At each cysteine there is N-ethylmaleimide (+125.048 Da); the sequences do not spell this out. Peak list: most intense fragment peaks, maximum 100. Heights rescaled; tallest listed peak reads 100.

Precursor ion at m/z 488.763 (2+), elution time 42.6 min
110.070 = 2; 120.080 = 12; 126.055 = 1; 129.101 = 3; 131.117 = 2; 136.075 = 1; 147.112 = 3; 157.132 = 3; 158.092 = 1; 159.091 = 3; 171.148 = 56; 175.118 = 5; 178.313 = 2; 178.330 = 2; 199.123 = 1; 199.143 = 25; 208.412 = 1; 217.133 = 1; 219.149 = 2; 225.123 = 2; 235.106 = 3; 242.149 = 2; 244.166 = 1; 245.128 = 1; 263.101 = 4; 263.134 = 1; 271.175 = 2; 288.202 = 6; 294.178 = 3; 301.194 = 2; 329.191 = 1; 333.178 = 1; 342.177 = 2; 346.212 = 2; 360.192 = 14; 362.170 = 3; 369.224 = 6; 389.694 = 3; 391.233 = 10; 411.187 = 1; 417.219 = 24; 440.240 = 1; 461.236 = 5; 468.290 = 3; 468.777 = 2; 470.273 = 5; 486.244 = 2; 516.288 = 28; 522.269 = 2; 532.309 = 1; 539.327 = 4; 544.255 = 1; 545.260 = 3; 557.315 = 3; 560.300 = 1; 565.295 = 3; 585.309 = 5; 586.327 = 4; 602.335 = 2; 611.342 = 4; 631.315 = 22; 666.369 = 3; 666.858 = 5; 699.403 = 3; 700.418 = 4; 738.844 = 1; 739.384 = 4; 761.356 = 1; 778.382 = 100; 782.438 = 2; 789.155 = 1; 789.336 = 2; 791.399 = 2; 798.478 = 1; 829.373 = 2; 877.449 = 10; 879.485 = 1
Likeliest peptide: VVFDVGGQR
Estimated probability: 99%
Formula: C43H69N13O13
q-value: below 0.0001
Cleavage: one end was not made by the enzyme
Residues whose order the peaks leave open: G6-Q8
Ions assigned:
- 175.118: y1 +R
- 417.219: y4 +GGQ
- 516.288: y5 +V
- 631.315: y6 +D
- 778.382: y7 +F
- 389.694: y7++
- 877.449: y8 +V
- 199.143: b2 +VV
- 346.212: b3 +F
- 461.236: b4 +D
- 560.300: b5 +V
- 158.092: y1-NH3
- 761.356: y7-NH3
- 171.148: a2
- 532.309: a5
- 235.106: internal-FD-CO
- 263.101: internal-FD
- 342.177: internal-VGGQ
- 362.170: internal-VFD
- 120.080: imm F

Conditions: The study's record names Yarrowia lipolytica and Rhodotorula toruloides. Sample conditions: strain: IFO0880; material: cells; method: label-free data-dependent acquisition, Orbitrap Fusion Lumos. The digestion used trypsin. The experiment used HCD for fragmentation.